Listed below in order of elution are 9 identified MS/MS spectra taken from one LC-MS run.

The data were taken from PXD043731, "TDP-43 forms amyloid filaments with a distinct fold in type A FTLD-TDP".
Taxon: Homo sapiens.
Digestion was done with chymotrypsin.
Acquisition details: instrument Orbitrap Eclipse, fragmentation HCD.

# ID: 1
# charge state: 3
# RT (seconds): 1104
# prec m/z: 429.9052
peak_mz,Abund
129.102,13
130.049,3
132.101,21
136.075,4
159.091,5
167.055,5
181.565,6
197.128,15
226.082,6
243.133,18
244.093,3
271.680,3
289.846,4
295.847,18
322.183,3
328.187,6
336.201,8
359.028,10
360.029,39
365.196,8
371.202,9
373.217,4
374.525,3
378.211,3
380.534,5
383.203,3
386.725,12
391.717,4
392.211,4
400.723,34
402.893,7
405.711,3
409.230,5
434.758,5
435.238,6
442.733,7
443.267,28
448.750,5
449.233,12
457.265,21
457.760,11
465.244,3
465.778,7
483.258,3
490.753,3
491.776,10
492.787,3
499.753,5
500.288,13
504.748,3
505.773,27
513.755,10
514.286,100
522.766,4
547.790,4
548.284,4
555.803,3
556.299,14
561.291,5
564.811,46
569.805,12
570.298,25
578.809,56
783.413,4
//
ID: RRTKEEINEL
Confidence: fairly confident
Could also be: n/a
Theoretical neutral mass: 1286.6943 Da; Precursor error: -0.4 ppm; Matched intensity: 47%; Residues whose order the peaks leave open: R1-K4
Explained peaks: 514.286 is b(8)²⁺ | 578.809 is b(9)²⁺ | 400.723 is b(6)²⁺ | 505.773 is b(8)-NH3²⁺ | 570.298 is b(9)-NH3²⁺ | 457.265 is b(7)²⁺ | 132.101 is y(1) | 243.133 is y(2)-H2O | 569.805 is b(9)-H2O²⁺ | 336.201 is b(5)²⁺ | 226.082 is internal NE-H2O | 448.750 is b(7)-NH3²⁺ | 391.717 is b(6)-H2O²⁺ | 783.413 is b(6)-NH3 | 392.211 is b(6)-NH3²⁺ | 271.680 is b(4)²⁺ | 244.093 is internal NE

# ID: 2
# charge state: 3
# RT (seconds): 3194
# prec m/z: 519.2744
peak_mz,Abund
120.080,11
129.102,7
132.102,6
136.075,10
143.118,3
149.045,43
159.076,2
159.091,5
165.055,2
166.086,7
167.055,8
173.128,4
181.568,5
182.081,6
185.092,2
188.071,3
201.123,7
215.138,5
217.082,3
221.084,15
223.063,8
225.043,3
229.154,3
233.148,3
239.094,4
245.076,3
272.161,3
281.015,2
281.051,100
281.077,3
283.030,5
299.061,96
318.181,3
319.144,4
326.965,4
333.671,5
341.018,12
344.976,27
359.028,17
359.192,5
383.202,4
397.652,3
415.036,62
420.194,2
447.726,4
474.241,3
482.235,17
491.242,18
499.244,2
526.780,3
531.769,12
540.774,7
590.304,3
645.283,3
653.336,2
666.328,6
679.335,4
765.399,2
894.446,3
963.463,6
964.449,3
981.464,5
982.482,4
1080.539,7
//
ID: VHRSADVESVVSGTL
Confidence: confident
Could also be: n/a
Theoretical neutral mass: 1554.8002 Da; Precursor error: +0.8 ppm; Matched intensity: 20%; From protein: Delta-1-pyrroline-5-carboxylate dehydrogenase, mitochondrial (ALDH4A1, P30038); Residues whose order the peaks leave open: V1-D6, S12-G13
Explained peaks: 491.242 is b(9)²⁺ | 482.235 is b(9)-H2O²⁺ | 531.769 is b(10)-H2O²⁺ | 1080.539 is b(10) | 540.774 is b(10)²⁺ | 132.102 is y(1) | 963.463 is b(9)-H2O | 666.328 is b(6) | 981.464 is b(9) | 215.138 is y(2)-H2O | 359.192 is y(4)-H2O | 333.671 is b(6)²⁺ | 447.726 is b(8)²⁺ | 383.202 is b(7)²⁺ | 590.304 is b(11)²⁺ | 894.446 is b(8) | 964.449 is b(9)-NH3 | 272.161 is y(3)-H2O | 233.148 is y(2) | 765.399 is b(7) | 653.336 is b(13)-H2O²⁺

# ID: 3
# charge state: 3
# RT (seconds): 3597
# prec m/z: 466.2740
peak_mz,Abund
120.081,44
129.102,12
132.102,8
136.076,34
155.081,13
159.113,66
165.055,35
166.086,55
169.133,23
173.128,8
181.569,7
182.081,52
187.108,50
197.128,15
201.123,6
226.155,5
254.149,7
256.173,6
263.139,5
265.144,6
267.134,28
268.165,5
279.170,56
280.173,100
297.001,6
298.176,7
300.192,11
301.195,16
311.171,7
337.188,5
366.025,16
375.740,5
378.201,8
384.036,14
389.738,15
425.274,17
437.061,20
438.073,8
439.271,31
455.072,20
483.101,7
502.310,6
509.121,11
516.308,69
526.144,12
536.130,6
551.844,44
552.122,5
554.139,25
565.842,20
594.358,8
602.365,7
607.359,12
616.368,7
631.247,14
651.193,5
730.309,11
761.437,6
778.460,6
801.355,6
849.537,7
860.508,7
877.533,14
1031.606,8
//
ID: RRTVPPAVPGVTF
Confidence: fairly confident
Could also be: n/a
Theoretical neutral mass: 1395.7987 Da; Precursor error: +1.1 ppm; Matched intensity: 29%; From protein: Fructose-bisphosphate aldolase C (ALDOC, P09972); Residues whose order the peaks leave open: R1-A7, P9-G10
Explained peaks: 516.308 is b(10)²⁺ | 166.086 is y(1) | 120.081 is immonium F | 439.271 is b(8)²⁺ | 267.134 is y(2) | 565.842 is b(11)²⁺ | 389.738 is b(7)²⁺ | 877.533 is b(8) | 607.359 is b(12)-H2O²⁺ | 1031.606 is b(10) | 298.176 is internal TVP | 860.508 is b(8)-NH3 | 849.537 is a(8) | 616.368 is b(12)²⁺ | 254.149 is internal VPG | 761.437 is b(7)-NH3 | 778.460 is b(7) | 268.165 is internal PAV

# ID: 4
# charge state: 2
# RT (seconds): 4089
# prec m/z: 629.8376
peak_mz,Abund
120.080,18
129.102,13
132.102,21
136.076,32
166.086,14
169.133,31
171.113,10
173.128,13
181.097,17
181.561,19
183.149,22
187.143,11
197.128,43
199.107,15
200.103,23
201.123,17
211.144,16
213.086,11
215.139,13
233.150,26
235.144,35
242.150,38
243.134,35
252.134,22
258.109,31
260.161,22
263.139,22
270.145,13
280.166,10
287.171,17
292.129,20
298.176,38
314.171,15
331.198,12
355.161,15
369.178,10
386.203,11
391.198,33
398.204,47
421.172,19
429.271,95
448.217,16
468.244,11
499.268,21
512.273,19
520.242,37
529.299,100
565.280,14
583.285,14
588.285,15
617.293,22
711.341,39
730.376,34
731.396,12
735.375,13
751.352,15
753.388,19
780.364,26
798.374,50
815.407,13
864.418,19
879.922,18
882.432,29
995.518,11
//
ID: VYQEPIPTAQL
Confidence: confident
Could also be: n/a
Theoretical neutral mass: 1257.6605 Da; Precursor error: +0.1 ppm; Matched intensity: 40%; From protein: Proteasome subunit alpha type-2 (PSMA2, P25787); Residues whose order the peaks leave open: V1-Y2, P7-T8
Explained peaks: 529.299 is y(5) | 398.204 is internal PTAQ | 242.150 is y(2)-H2O | 520.242 is b(4) | 235.144 is a(2) | 243.134 is y(2)-NH3 | 730.376 is b(6) | 391.198 is b(3) | 136.076 is immonium Y | 617.293 is b(5) | 252.134 is internal PTA-H2O | 260.161 is y(2) | 263.139 is b(2) | 132.102 is y(1) | 512.273 is y(5)-NH3 | 421.172 is internal YQE | 355.161 is internal QEP | 314.171 is y(3)-NH3 | 270.145 is internal PTA | 331.198 is y(3) | 468.244 is internal QEPI

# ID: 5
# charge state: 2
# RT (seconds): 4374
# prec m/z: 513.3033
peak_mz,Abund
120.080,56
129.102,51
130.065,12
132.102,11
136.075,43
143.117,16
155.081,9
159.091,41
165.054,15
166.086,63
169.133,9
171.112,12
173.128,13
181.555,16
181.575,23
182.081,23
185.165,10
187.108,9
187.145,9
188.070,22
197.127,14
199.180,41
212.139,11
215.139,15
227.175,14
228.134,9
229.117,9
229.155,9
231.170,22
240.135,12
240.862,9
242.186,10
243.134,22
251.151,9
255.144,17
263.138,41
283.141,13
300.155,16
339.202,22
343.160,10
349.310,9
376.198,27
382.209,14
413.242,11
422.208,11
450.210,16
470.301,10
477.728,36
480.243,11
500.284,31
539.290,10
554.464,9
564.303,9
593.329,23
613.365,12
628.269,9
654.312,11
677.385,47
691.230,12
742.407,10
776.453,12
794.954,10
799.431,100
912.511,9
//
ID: LLGEIPDRL
Confidence: confident
Could also be: n/a
Theoretical neutral mass: 1024.5917 Da; Precursor error: +0.3 ppm; Matched intensity: 19%; From protein: 26S proteasome non-ATPase regulatory subunit 3 (PSMD3, O43242); Residues whose order the peaks leave open: P6-R8
Explained peaks: 799.431 is y(7) | 199.180 is a(2) | 500.284 is y(4) | 227.175 is b(2) | 613.365 is y(5) | 132.102 is y(1) | 413.242 is b(4) | 742.407 is y(6) | 912.511 is y(8)

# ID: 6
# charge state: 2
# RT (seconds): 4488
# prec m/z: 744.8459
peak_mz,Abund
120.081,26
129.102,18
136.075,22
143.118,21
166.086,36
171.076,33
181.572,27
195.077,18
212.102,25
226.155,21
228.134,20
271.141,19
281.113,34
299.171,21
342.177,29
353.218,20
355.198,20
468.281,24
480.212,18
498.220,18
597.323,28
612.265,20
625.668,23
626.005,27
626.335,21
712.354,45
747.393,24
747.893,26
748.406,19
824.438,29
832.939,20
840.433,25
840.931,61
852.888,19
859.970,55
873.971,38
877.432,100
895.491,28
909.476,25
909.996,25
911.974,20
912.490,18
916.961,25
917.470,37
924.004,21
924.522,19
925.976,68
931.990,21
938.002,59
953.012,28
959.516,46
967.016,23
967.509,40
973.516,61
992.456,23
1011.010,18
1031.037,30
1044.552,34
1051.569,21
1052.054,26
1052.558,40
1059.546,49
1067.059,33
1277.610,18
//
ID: NPDGIDPKELEDF
Confidence: fairly confident
Could also be: n/a
Theoretical neutral mass: 1487.6780 Da; Precursor error: -0.5 ppm; Matched intensity: 17%; Residues whose order the peaks leave open: N1-P2, D3-I5, P7-E11
Explained peaks: 877.432 is y(7) | 166.086 is y(1) | 281.113 is y(2) | 120.081 is immonium F | 212.102 is b(2) | 992.456 is y(8) | 612.265 is b(6) | 195.077 is b(2)-NH3 | 480.212 is b(5)-NH3 | 1277.610 is y(11)

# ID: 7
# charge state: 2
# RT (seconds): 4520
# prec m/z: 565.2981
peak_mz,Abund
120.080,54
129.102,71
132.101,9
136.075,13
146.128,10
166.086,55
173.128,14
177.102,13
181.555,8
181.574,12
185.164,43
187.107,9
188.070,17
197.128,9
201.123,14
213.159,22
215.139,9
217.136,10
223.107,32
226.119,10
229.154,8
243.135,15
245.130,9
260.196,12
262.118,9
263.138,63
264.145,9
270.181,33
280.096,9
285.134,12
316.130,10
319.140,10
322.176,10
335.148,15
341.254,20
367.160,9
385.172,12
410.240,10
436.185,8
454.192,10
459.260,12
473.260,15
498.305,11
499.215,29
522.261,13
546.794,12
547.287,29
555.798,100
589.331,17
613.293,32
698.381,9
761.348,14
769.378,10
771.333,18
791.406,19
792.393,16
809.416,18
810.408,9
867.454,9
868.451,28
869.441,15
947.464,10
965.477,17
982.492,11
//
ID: LVGVPASENPF
Confidence: fairly confident
Could also be: n/a
Theoretical neutral mass: 1128.5815 Da; Precursor error: +0.1 ppm; Matched intensity: 28%; From protein: Guanine nucleotide-binding protein G(I)/G(S)/G(O) subunit gamma-7 (GNG7, O60262); Residues whose order the peaks leave open: L1-V2, P5-N9
Explained peaks: 263.138 is y(2) | 166.086 is y(1) | 120.080 is immonium F | 185.164 is a(2) | 270.181 is b(3) | 499.215 is internal PASEN | 213.159 is b(2) | 761.348 is y(7) | 385.172 is internal PASE | 867.454 is b(9)

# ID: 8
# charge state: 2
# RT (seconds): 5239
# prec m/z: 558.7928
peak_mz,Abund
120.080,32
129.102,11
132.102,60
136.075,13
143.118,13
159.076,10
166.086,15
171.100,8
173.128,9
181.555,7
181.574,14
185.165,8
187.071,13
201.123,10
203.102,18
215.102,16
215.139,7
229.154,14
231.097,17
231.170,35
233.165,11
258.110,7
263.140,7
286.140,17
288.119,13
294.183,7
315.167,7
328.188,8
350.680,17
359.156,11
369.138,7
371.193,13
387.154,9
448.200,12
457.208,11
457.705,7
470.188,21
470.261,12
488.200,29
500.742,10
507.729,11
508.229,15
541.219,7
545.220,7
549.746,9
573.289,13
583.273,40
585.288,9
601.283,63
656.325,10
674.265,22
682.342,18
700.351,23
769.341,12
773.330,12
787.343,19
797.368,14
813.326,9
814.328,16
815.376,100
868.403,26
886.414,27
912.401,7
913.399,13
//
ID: TEGAELVDAVL
Confidence: confident
Could also be: n/a
Theoretical neutral mass: 1115.5710 Da; Precursor error: +0.0 ppm; Matched intensity: 58%; Residues whose order the peaks leave open: T1-E2
Explained peaks: 815.376 is b(8) | 601.283 is b(6) | 132.102 is y(1) | 583.273 is b(6)-H2O | 231.170 is y(2) | 488.200 is b(5) | 886.414 is b(9) | 868.403 is b(9)-H2O | 700.351 is b(7) | 470.188 is b(5)-H2O | 203.102 is a(2) | 682.342 is b(7)-H2O | 286.140 is internal VDA | 231.097 is b(2) | 215.102 is internal VD | 797.368 is b(8)-H2O | 573.289 is a(6) | 288.119 is b(3) | 371.193 is internal GAEL | 187.071 is internal EG | 359.156 is b(4) | 159.076 is internal EG-CO | 387.154 is internal EGAE | 328.188 is internal LVD | 258.110 is internal EGA

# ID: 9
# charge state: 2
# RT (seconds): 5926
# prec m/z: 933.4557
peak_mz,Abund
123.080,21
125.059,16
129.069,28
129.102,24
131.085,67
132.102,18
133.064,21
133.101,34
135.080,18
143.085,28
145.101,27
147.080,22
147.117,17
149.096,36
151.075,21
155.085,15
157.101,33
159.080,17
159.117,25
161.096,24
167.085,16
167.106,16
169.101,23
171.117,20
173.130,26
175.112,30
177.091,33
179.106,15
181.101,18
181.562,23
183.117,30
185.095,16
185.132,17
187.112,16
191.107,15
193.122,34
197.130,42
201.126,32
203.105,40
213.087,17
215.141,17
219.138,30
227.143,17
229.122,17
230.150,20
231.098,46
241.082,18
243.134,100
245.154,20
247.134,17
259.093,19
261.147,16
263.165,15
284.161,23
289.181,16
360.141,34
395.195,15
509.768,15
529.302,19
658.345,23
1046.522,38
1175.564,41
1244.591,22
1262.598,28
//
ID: TKADLEM[Oxidation]QIESLTEEL
Confidence: confident
Could also be: n/a
Theoretical neutral mass: 1864.8976 Da; Precursor error: -0.4 ppm; Matched intensity: 24%; From protein: Keratin, type I cytoskeletal 10 (KRT10, P13645); Residues whose order the peaks leave open: T1-K2, A3-L5, M7-I9, L12-E14
Explained peaks: 243.134 is y(2)-H2O | 1175.564 is b(10) | 1046.522 is b(9) | 360.141 is internal TEE | 1262.598 is b(11) | 284.161 is b(3)-NH3 | 658.345 is b(6) | 1244.591 is b(11)-H2O | 230.150 is b(2) | 529.302 is b(5) | 132.102 is y(1) | 261.147 is y(2)